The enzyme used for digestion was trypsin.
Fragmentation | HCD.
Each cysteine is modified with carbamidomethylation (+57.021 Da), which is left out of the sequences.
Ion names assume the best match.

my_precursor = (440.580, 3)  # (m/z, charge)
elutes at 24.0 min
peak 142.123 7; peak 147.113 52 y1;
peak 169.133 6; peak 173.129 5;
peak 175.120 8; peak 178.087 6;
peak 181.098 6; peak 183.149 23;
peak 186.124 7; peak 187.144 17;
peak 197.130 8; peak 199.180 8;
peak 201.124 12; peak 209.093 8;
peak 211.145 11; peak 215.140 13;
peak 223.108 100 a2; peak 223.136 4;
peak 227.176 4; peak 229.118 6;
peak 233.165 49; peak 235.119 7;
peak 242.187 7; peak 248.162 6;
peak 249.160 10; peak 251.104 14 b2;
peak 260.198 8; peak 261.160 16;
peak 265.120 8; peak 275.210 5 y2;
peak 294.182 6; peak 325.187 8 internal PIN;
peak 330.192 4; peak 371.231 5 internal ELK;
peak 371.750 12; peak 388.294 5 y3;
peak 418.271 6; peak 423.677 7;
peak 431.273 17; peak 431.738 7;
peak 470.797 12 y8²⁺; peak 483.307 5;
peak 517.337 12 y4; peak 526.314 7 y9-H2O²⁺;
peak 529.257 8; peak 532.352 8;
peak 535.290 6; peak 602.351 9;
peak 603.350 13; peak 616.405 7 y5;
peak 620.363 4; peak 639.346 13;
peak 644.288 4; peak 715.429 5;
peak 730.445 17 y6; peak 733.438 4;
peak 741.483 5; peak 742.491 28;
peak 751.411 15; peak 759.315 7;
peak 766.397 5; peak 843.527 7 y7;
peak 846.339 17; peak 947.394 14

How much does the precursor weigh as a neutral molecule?
M = (m/z − 1.00728) × 3 = 1318.718 Da.

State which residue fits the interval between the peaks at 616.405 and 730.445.
Gap: 114.040 | Match: asparagine (N) | Residue mass: 114.043

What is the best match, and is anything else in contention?
SYEPINVELKK, probability 99%

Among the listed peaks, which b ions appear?
b2.

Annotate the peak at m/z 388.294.
m/z 388.294 corresponds to y3, i.e. the last 3 residues (LKK), charge 1+.

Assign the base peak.
The peak at m/z 223.108 is a2: the first 2 residues (SY), charge 1+, minus CO.

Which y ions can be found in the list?
y1, y2, y3, y4, y5, y6, y7 and y8.